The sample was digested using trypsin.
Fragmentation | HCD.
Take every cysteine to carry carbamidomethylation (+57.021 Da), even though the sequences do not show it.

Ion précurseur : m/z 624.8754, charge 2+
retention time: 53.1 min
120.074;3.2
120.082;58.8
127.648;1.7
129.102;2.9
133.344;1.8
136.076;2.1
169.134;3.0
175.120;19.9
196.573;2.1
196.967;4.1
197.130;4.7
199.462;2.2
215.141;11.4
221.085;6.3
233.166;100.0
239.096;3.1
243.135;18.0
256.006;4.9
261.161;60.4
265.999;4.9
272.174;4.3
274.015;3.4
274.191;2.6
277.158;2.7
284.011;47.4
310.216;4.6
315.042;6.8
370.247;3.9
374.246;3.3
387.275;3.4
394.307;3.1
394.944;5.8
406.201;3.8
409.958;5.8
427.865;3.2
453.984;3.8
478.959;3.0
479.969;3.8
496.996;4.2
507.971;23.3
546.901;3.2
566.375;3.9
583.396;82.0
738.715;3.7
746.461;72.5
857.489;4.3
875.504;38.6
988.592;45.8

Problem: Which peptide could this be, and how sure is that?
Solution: LFIQ[Deamidated]YPVLVR
Estimated confidence: secure
Lower-ranked matches: n/a

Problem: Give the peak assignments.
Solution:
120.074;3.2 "n/a"
120.082;58.8 "immonium F"
127.648;1.7 "n/a"
129.102;2.9 "n/a"
133.344;1.8 "n/a"
136.076;2.1 "immonium Y"
169.134;3.0 "internal PV-CO"
175.120;19.9 "y1"
196.573;2.1 "n/a"
196.967;4.1 "n/a"
197.130;4.7 "internal PV"
199.462;2.2 "n/a"
215.141;11.4 "internal IQ[Deamidated]-CO"
221.085;6.3 "n/a"
233.166;100.0 "a2"
239.096;3.1 "n/a"
243.135;18.0 "internal IQ[Deamidated]"
256.006;4.9 "n/a"
261.161;60.4 "b2"
265.999;4.9 "n/a"
272.174;4.3 "n/a"
274.015;3.4 "n/a"
274.191;2.6 "y2"
277.158;2.7 "n/a"
284.011;47.4 "n/a"
310.216;4.6 "internal PVL"
315.042;6.8 "n/a"
370.247;3.9 "y3-NH3"
374.246;3.3 "b3"
387.275;3.4 "y3"
394.307;3.1 "n/a"
394.944;5.8 "n/a"
406.201;3.8 "internal IQ[Deamidated]Y"
409.958;5.8 "n/a"
427.865;3.2 "n/a"
453.984;3.8 "n/a"
478.959;3.0 "n/a"
479.969;3.8 "n/a"
496.996;4.2 "n/a"
507.971;23.3 "n/a"
546.901;3.2 "n/a"
566.375;3.9 "y5-NH3"
583.396;82.0 "y5"
738.715;3.7 "n/a"
746.461;72.5 "y6"
857.489;4.3 "n/a"
875.504;38.6 "y7"
988.592;45.8 "y8"

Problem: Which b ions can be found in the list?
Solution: b2 and b3.